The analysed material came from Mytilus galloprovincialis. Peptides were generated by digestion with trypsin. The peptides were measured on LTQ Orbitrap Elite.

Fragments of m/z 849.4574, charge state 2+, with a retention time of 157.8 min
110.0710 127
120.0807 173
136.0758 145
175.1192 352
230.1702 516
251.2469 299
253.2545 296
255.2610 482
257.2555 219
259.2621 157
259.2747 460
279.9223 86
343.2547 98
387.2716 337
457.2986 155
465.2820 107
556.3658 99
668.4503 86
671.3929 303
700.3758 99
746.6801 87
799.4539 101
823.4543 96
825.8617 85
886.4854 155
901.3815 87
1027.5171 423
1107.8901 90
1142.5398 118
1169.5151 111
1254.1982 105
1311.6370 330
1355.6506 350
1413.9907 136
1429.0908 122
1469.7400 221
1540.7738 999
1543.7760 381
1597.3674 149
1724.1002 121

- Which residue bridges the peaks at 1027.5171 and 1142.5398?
  The gap comes to 115.0227. The residue that fits is aspartate (D), residue mass 115.0269.

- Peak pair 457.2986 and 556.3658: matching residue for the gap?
  It works out to 99.0672, which fits valine (V) (residue mass 99.0684).

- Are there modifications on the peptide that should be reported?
  Yes. The peptide carries the following: a TMT 6/10/11-plex tag on the N-terminus.

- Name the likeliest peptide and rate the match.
  (tmt)-LNVDQSFYDLVR
Posterior probability: 99%

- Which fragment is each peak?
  {"175.12": "y_1", "387.27": "y_3", "1027.52": "y_8", "1142.54": "y_9", "1355.65": "y_11", "343.25": "b_1", "457.30": "b_2", "556.37": "b_3", "671.39": "b_4", "799.45": "b_5", "886.49": "b_6", "1311.64": "b_9", "120.08": "immonium F", "136.08": "immonium Y", "230.17": "whole tag"}

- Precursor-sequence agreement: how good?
  We calculate m/z 849.4566, so the error is +0.9 ppm.